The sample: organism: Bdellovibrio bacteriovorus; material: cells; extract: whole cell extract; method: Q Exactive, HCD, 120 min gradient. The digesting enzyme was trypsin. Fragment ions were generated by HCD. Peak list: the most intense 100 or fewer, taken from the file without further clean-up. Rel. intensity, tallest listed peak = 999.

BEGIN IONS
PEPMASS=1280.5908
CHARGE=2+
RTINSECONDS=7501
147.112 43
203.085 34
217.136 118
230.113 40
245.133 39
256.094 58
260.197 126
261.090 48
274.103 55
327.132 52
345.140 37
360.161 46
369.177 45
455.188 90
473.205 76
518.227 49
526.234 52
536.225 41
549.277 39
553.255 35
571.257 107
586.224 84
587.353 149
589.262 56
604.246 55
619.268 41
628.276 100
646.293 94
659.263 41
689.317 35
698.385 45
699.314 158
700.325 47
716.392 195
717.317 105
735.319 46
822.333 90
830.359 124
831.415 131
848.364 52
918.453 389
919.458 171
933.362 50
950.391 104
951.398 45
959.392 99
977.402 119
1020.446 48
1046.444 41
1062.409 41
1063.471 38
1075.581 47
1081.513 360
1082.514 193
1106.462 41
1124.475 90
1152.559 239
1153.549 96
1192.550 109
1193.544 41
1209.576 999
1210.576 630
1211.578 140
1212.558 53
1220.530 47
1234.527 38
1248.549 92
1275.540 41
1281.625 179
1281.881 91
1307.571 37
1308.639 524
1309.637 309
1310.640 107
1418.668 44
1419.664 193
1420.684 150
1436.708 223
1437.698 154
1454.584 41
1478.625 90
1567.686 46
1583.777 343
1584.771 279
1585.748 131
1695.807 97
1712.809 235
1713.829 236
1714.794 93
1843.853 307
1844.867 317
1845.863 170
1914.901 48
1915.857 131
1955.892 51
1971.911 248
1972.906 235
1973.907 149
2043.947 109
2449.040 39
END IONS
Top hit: MLDGTAGAMEFQVGAYSDENNVIK
Assignment confidence: 99%
Theoretical neutral mass: 2559.1621 Da
Mass error: +1.9 ppm
Explained intensity: 75%
Bonds covered: 19 of 23
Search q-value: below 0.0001
Residues whose order the peaks leave open: M1-L2, G4-T5, N20-V22
Peaks accounted for:
| m/z | ion |
|---|---|
| 147.11 | y1 |
| 203.09 | internal AM |
| 217.14 | a2 |
| 230.11 | internal GTA |
| 245.13 | b2 |
| 256.09 | internal DGT-H2O |
| 260.20 | y2 |
| 261.09 | internal ME |
| 274.10 | internal DGT |
| 345.14 | internal DGTA |
| 360.16 | b3 |
| 518.23 | b5 |
| 571.26 | b6-H2O |
| 587.35 | y5 |
| 589.26 | b6 |
| 628.28 | b7-H2O |
| 646.29 | b7 |
| 698.39 | y6-H2O |
| 699.31 | b8-H2O |
| 716.39 | y6 |
| 717.32 | b8 |
| 830.36 | b9-H2O |
| 831.42 | y7 |
| 848.36 | b9 |
| 918.45 | y8 |
| 919.46 | y8 M+1 |
| 959.39 | b10-H2O |
| 977.40 | b10 |
| 1081.51 | y9 |
| 1082.51 | y9 M+1 |
| 1106.46 | b11-H2O |
| 1124.48 | b11 |
| 1152.56 | y10 |
| 1192.55 | y11-NH3 |
| 1193.54 | y11-NH3 M+1 |
| 1209.58 | y11 |
| 1210.58 | y11 M+1 |
| 1211.58 | y11 M+2 |
| 1234.53 | b12-H2O |
| 1308.64 | y12 |
| 1309.64 | y12 M+1 |
| 1310.64 | y12 M+2 |
| 1418.67 | y13-H2O |
| 1419.66 | y13-NH3 |
| 1436.71 | y13 |
| 1583.78 | y14 |
| 1584.77 | y14 M+1 |
| 1695.81 | y15-NH3 |
| 1712.81 | y15 |
| 1843.85 | y16 |
| 1844.87 | y16 M+1 |
| 1845.86 | y16 M+2 |
| 1914.90 | y17 |
| 1971.91 | y18 |
| 1972.91 | y18 M+1 |
| 1973.91 | y18 M+2 |